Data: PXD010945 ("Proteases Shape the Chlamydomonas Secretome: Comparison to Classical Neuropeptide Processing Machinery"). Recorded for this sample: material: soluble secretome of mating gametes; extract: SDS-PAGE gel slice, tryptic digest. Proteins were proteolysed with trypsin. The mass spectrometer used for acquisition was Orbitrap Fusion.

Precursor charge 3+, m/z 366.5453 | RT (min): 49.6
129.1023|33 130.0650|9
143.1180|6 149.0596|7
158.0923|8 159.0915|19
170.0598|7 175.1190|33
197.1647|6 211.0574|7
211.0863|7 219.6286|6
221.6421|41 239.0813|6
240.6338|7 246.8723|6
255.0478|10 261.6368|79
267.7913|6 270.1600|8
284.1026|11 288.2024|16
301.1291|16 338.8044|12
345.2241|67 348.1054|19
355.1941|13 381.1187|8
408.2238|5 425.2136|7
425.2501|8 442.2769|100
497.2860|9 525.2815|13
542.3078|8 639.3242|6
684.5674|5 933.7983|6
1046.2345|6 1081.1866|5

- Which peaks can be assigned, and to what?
  158.0923  y1-17
159.0915  W immonium
175.1190  y1
221.6421  y4(2+)
288.2024  y2
301.1291  int WN
345.2241  y3
425.2501  y4-17
442.2769  y4
525.2815  b4-17
542.3078  b4
639.3242  b5-17

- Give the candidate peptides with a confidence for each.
  1. KIWNNPGIR (confident, 99%)

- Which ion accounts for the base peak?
  The signal at m/z 442.2769 is annotated y4: the last 4 residues (PGIR), charge 1+.